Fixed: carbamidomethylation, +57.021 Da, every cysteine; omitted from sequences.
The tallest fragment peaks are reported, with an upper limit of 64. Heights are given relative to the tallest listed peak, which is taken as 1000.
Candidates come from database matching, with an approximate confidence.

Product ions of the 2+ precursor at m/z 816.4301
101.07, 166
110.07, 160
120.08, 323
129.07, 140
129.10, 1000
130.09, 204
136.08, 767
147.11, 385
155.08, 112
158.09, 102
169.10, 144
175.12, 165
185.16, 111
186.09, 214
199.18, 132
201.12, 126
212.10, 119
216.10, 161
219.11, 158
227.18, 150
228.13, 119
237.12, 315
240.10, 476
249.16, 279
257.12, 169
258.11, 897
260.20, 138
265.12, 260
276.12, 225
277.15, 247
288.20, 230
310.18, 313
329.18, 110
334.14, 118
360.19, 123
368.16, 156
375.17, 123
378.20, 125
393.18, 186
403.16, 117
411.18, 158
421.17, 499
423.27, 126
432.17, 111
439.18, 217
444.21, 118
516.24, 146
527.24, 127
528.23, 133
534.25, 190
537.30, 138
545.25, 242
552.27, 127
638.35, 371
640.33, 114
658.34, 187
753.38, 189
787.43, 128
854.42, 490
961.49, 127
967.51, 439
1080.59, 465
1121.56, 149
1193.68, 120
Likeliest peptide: SSTYILITDTNLYK
How sure: confident, 99%
Also possible: nothing close
Calculated monoisotopic mass: 1630.8454 Da | Mass error: +0.1 ppm | Taxon: Neurospora crassa
Annotated peaks: y1-H2O (129.10); y1-NH3 (130.09); immonium Y (136.08); y1 (147.11); internal IL-CO (199.18); internal TN (216.10); internal IL (227.18); internal NL (228.13); internal TY-CO (237.12); internal YI-CO (249.16); b3-H2O (258.11); internal TY (265.12); b3 (276.12); internal YI (277.15); y2 (310.18); internal TNL (329.18); internal TYI-H2O (360.19); internal TYI (378.20); a4 (411.18); b4-H2O (421.17); internal TDTN (432.17); b4 (439.18); internal DTNL (444.21); b5-H2O (534.25); y4 (537.30); b5 (552.27); y5 (638.35); y6 (753.38); y7 (854.42); y8 (967.51); y9 (1080.59); y10 (1193.68)

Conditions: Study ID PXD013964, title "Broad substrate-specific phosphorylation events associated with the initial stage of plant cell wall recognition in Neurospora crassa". This sample is of Neurospora crassa origin. Conditions of this sample: strain: FGSC 2489; genotype: wild type; medium: Vogel's salts, pre-grown on 2% sucrose; treatment: glucomannodextrins; dose: 2 mM; time: 2 minute. Protein digestion was performed with trypsin. Instrument for these spectra: Q Exactive.